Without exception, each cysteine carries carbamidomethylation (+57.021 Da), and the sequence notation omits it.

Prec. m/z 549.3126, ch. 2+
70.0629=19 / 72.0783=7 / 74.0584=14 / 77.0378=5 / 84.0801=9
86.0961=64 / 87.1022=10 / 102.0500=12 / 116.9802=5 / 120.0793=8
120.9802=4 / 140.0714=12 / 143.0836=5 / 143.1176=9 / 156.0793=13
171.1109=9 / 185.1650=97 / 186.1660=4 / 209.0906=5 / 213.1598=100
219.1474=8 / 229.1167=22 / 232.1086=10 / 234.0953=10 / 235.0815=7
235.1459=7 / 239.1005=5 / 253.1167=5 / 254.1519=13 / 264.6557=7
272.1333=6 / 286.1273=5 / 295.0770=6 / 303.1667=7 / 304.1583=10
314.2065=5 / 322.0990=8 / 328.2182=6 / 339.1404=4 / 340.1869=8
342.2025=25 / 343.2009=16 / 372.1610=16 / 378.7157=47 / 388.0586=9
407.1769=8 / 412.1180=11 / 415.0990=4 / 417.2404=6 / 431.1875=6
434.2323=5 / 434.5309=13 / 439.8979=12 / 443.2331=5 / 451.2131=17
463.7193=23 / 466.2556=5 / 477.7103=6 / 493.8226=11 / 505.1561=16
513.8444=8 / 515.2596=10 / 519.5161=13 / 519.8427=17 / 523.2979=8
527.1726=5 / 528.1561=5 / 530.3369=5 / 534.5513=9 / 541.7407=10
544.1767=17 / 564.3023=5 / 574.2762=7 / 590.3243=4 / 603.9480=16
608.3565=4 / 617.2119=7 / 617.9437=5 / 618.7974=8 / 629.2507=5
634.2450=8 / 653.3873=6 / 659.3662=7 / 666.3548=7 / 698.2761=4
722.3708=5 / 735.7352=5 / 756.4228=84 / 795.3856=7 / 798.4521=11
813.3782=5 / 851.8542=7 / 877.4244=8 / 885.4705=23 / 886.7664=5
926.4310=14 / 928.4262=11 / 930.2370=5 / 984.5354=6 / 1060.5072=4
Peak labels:
304.1583: y2 +ER
417.2404: y3 +I
530.3369: y4 +L
659.3662: y5 +E
756.4228: y6 +P
378.7157: y6++
885.4705: y7 +E
443.2331: y7++
984.5354: y8 +V
213.1598: b2 +IV
342.2025: b3 +E
434.2323: y7-H2O++
185.1650: a2
314.2065: a3
229.1167: internal-VE
340.1869: internal-PEL
70.0629: imm(P)
72.0783: imm(V)
86.0961: imm(L/I)
186.1660: a2 isotope
Proposed peptide: IVEPELIER (99%)
Modifications: none
Theoretical neutral mass: 1096.6128 Da
Intensity explained: 45%
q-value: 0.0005
Neutral mass: 1096.611 Da
Order not shown by the fragments: E8-R9

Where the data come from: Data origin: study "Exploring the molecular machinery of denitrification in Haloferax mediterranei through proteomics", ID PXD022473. This one is from Haloferax mediterranei ATCC 33500. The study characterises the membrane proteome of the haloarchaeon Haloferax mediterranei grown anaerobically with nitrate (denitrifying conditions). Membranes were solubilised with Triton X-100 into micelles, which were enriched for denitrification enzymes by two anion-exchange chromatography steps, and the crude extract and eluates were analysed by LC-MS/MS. Sample details: strain: R-4 (ATCC 33500); material: membrane fraction (detergent micelles); genotype: wild type; treatment: anaerobic with 50 mM nitrate (denitrifying); time: 6 days anaerobic incubation; medium: 20% salt water with 0.5% yeast extract; extract: Triton X-100 solubilised membrane proteins; method: reversed-phase peptide LC, positive ESI QTOF, Auto MS/MS. Cleaved with trypsin. Note that fragmentation was by CID.